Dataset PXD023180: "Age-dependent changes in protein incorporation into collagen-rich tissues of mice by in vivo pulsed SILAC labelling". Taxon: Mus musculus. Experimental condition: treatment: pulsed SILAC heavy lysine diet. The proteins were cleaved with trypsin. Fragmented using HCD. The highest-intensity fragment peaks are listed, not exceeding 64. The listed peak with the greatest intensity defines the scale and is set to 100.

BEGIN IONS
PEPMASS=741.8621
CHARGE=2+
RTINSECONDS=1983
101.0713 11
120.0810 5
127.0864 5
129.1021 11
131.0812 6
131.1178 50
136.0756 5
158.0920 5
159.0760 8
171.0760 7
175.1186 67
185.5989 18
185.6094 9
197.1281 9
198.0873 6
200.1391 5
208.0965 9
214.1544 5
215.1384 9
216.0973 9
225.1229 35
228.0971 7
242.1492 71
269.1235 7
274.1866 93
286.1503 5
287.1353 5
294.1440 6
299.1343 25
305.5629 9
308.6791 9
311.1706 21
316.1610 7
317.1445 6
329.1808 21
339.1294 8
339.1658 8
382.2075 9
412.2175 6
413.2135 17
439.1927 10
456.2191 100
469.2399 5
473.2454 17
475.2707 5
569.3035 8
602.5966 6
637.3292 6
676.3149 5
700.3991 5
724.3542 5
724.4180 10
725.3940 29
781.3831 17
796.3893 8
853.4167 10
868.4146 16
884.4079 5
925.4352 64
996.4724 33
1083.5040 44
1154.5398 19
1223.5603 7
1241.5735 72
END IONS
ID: LQSASAGSGSFTDVR
Conf.: 0.99
Elemental formula: C61H99N19O24; Monoisotopic mass: 1481.7110 Da; Backbone bonds with an ion: 11 of 14; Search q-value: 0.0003; Species: Mus musculus; Measured neutral mass: 1481.710 Da; Cleavage: one end was not made by the enzyme
Peak identities: Imm-Q 101.0713, Imm-F 120.0810, int. SA-CO 131.0812, y1-NH3 158.0920, int. SA 159.0760, y1 175.1186, int. QS-H2O 198.0873, a2 214.1544, int. QS 216.0973, b2-NH3 225.1229, b2 242.1492, int. QSA-H2O 269.1235, y2 274.1866, int. QSA 287.1353, b3-H2O 311.1706, int. SASA 317.1445, b3 329.1808, b4-H2O 382.2075, b5-H2O 469.2399, y5 637.3292, y14-H2O++ 676.3149, y6 724.3542, y7 781.3831, y8 868.4146, y9 925.4352, y10 996.4724, y11 1083.5040, y12 1154.5398, y13-H2O 1223.5603, y13 1241.5735